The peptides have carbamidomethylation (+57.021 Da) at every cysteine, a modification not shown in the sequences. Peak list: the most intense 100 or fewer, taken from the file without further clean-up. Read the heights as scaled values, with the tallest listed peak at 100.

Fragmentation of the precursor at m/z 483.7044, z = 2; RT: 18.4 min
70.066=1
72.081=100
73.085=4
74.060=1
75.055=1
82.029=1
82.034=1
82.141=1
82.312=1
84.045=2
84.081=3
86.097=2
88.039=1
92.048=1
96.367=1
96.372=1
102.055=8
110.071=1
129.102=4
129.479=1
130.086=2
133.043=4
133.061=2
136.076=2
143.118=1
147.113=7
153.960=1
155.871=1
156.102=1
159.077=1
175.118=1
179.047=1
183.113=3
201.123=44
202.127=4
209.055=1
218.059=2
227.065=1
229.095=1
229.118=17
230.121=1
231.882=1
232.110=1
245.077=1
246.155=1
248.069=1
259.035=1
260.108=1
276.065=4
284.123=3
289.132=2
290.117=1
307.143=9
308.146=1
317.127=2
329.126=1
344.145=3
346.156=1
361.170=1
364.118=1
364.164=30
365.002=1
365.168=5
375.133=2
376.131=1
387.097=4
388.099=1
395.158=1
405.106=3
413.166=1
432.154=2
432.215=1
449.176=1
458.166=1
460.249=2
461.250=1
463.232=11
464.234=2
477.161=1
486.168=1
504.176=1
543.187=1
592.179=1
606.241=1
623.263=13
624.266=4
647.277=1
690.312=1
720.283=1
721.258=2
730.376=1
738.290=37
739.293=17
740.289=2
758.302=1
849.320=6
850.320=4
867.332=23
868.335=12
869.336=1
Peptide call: VEDCVGCK [99%]
PTMs: only the fixed ones
Chemical formula: C37H63N11O15S2
Precursor mass error: -0.4 ppm
Share of listed intensity explained: 89%
Backbone bonds with an ion: 7 of 7
Measured neutral mass: 965.394 Da
Residues the ladder does not order: none
Peak identities:
y1: 147.113
y2: 307.143
y3: 364.164
y4: 463.232
y5: 623.263
y6: 738.290
y7: 867.332
b2: 229.118
b3: 344.145
b4: 504.176
y1-H2O: 129.102
y1-NH3: 130.086
y2-H2O: 289.132
y2-NH3: 290.117
y3-H2O: 346.156
y5-NH3: 606.241
y6-H2O: 720.283
y6-NH3: 721.258
y7-H2O: 849.320
b4-H2O: 486.168
a2: 201.123
int GC: 218.059
int ED-H2O: 227.065
int CV-CO: 232.110
int ED: 245.077
int DC-CO: 248.069
int CV: 260.108
int DC: 276.065
int CVG: 317.127
int DCV: 375.133
int EDC-H2O: 387.097
int EDC: 405.106
int DCVG: 432.154
int CVGC: 477.161
immonium V: 72.081
immonium E-H2O: 84.045
immonium K-NH3: 84.081
immonium D: 88.039
immonium E: 102.055
immonium C(cam): 133.043
immonium V isotope: 73.085
a2 isotope: 202.127
b2 isotope: 230.121
y2 isotope: 308.146
y3 isotope: 365.168
int EDC-H2O isotope: 388.099
y4 isotope: 464.234
y5 isotope: 624.266
y6 isotope: 739.293
y7-H2O isotope: 850.320
y7 isotope: 868.335
y7 2nd isotope: 869.336

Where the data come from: Sample conditions: organism: bacterioplankton community (unclassified bacteria); material: seawater, 0.2-3 µm filter fraction (free-living bacteria); setting: coastal North Sea, 1 m depth, spring phytoplankton bloom; time: sampling day 7; time of day: 9 pm (late); fraction: gel slice 19. Protease for the digest: trypsin. The instrument in this experiment was Q Exactive; ions were fragmented by HCD.